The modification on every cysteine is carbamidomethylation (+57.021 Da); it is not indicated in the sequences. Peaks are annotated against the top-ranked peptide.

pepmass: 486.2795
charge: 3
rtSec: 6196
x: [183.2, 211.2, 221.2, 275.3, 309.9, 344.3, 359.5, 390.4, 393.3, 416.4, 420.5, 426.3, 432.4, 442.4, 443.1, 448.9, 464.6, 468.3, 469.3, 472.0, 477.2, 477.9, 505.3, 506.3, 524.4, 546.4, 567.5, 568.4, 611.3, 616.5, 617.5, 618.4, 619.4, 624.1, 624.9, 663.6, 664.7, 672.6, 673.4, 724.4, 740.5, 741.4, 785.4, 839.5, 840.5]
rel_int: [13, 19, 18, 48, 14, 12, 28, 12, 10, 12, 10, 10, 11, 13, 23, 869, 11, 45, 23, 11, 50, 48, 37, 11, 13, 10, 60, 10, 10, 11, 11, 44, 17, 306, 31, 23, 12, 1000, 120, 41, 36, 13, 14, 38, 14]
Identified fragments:
275.3: y2 +KK
505.3: y4 +DD
618.4: y5 +L
359.5: y6^2+ +V
567.5: y10^2+
624.1: y11^2+ +L
672.6: y12^2+ +P
448.9: y12^3+
740.5: b7
839.5: b8 +V
663.6: y12-H2O^2+
506.3: y4 13C
619.4: y5 13C
741.4: b7 13C
840.5: b8 13C
Putative IDs:
1. IPLSLSEVLDDKK 99%
Calculated monoisotopic mass: 1455.8185 Da | Precursor error: -1.2 ppm | Matched intensity: 80% | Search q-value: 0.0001

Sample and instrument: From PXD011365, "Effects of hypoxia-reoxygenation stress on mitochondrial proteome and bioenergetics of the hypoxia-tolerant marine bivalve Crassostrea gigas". The sample derives from Magallana gigas. Conditions of this sample: material: gill mitochondria; extract: phosphoprotein-enriched mitochondrial proteins. Proteins were proteolysed with trypsin. Method used for fragmentation: CID. Low-resolution MS/MS; allow 0.5 m/z on fragment masses.